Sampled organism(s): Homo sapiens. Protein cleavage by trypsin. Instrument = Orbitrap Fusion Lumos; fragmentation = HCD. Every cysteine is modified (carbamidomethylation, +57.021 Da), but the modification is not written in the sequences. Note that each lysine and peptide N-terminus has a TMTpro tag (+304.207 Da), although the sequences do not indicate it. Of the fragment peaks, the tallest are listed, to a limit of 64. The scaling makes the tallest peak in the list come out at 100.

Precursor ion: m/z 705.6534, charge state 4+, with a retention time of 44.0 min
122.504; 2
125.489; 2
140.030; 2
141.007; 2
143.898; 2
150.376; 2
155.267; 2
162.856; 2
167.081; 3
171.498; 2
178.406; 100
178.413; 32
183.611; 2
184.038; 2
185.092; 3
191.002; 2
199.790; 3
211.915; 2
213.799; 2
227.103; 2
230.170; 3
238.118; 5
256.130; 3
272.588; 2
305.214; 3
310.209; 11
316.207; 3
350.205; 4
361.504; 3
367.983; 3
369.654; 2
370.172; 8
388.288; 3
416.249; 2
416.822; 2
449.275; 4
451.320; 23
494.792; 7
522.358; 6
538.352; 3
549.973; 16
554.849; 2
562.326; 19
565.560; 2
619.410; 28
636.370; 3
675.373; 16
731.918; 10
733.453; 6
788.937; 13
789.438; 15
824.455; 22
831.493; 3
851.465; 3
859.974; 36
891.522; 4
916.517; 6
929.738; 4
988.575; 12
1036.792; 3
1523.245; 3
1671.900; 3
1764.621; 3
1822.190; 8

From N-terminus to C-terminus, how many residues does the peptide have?
18 amino acid residues.

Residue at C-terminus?
Lysine, i.e. K.

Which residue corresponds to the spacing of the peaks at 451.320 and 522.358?
Between the peaks lies a gap of 71.038, matching alanine (A), for which the residue mass is 71.037.

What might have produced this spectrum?
#1 CKPEPELNAAIPSANPAK (prob. 0.99)

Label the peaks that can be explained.
859.974 (b10++); 619.410 (y3+); 451.320 (y1+); 824.455 (b9++); 562.326 (b4++); 675.373 (b6++); 789.438 (b8++ M+1); 788.937 (b8++); 988.575 (y7+); 310.209 (y3++); 731.918 (b7++); 370.172 (internal-PSAN); 494.792 (y7++); 522.358 (y2+); 733.453 (y4+); 916.517 (b11++); 238.118 (internal-PSA-H2O); 891.522 (y6+); 449.275 (b2++); 167.081 (internal-PS-H2O); 305.214 (tag ion); 256.130 (internal-PSA); 851.465 (b10-NH3++); 185.092 (internal-PS); 227.103 (internal-PE)

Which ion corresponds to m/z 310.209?
Assignment for m/z 310.209: y3++, i.e. the last 3 residues (PAK), charge 2+.

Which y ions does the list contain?
y1, y2, y3, y4, y6 and y7.

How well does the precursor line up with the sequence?
Error in ppm: +0.4 (calculated m/z 705.6531).

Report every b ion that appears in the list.
b2, b4, b6, b7, b8, b9, b10 and b11.